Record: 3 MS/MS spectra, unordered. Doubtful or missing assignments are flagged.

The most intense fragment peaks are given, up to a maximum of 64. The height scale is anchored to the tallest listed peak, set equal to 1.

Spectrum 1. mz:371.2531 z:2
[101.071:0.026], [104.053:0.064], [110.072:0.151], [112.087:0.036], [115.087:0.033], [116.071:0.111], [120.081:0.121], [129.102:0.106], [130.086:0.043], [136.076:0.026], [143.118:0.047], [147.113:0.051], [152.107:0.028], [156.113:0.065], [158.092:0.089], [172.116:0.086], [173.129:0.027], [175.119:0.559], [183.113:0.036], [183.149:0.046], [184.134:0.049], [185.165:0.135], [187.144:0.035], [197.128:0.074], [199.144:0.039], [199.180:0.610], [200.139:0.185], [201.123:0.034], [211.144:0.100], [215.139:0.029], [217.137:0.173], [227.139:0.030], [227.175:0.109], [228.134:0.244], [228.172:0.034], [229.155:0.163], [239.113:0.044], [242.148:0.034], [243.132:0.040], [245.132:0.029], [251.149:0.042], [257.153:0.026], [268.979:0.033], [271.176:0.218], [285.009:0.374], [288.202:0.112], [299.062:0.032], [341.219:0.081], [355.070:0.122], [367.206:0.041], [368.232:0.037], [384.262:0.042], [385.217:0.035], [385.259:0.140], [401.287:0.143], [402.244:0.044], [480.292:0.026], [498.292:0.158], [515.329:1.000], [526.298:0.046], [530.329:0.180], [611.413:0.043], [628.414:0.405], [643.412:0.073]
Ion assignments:
| m/z | ion |
|---|---|
| 112.087 | imm(R-17) |
| 143.118 | a2 |
| 158.092 | y1-17 |
| 175.119 | y1 |
| 200.139 | a3 |
| 228.134 | b3 |
| 271.176 | y2-17 |
| 288.202 | y2 |
| 341.219 | b4 |
| 384.262 | y3-17 |
| 401.287 | y3 |
Putative peptide: GIGLLLR (moderate, 80%)

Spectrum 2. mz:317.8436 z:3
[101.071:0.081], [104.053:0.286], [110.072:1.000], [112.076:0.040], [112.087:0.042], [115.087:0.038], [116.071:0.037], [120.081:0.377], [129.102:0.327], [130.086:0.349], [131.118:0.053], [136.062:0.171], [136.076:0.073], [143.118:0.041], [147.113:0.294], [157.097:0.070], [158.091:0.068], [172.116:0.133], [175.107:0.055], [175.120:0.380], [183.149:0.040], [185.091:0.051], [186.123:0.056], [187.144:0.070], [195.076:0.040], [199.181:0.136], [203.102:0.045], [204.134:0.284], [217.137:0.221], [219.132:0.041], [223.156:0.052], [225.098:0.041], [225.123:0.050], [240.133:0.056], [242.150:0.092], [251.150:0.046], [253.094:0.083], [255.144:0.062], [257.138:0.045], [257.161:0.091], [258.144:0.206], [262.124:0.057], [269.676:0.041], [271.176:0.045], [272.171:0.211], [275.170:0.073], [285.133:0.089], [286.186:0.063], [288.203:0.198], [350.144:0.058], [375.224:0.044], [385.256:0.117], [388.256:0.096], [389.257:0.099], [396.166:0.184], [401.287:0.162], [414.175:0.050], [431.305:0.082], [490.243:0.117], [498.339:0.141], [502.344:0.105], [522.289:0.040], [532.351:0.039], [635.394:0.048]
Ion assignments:
| m/z | ion |
|---|---|
| 110.072 | imm(H) |
| 112.087 | imm(R-17) |
| 120.081 | imm(F) |
| 158.091 | y1-17 |
| 175.120 | y1 |
| 257.138 | a2 |
| 269.676 | y4^2 |
| 271.176 | y2-17 |
| 285.133 | b2 |
| 288.203 | y2 |
| 396.166 | b3-18 |
| 401.287 | y3 |
| 414.175 | b3 |
Putative peptide: HFEHLLR (very high, 99%)
Calculated monoisotopic mass: 950.5086 Da; Source protein: Glutamate--tRNA ligase, mitochondrial (NCU00466, Q7RXX9); Residues: 391-397

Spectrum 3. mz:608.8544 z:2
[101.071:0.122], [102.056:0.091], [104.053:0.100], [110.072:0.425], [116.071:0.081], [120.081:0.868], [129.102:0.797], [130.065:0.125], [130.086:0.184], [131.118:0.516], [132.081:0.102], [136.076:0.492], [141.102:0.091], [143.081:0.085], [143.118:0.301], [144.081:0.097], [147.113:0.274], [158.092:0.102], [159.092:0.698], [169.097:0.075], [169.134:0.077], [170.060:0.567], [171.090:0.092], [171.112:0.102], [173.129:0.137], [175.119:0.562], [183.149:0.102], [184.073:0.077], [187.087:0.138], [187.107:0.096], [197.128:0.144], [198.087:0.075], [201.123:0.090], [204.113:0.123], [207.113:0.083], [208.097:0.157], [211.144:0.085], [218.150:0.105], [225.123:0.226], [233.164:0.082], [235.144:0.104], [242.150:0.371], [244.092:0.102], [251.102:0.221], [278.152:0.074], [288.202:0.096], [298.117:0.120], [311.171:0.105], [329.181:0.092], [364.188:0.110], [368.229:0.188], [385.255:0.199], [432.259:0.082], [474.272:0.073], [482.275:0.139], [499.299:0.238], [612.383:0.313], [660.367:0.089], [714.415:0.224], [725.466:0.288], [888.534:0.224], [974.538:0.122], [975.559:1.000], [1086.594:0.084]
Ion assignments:
| m/z | ion |
|---|---|
| 101.071 | imm(Q) |
| 136.076 | imm(Y) |
| 158.092 | y1-17 |
| 175.119 | y1 |
| 225.123 | b2-17 |
| 242.150 | b2 |
| 288.202 | y2 |
| 311.171 | b3-18 |
| 329.181 | b3 |
| 364.188 | int. SYL |
| 368.229 | y3-17 |
| 385.255 | y3 |
| 482.275 | y4-17 |
| 499.299 | y4 |
| 612.383 | y5 |
| 725.466 | y6 |
| 888.534 | y7 |
| 975.559 | y8 |
| 1086.594 | y9-17 |
Putative peptide: LQSYLINPIR (very high, 99%)
Calculated monoisotopic mass: 1215.6976 Da; Source protein: Glutamate--tRNA ligase, mitochondrial (NCU00466, Q7RXX9); Residues: 406-415

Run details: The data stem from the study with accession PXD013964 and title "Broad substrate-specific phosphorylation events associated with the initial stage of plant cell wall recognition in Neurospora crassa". Material from Neurospora crassa was analysed. Recorded for this sample: strain: FGSC 2489; genotype: wild type; medium: Vogel's salts, pre-grown on 2% sucrose; treatment: glucomannodextrins; dose: 2 mM; time: 2 minute. Proteolysis was carried out with trypsin. Instrument = Q Exactive.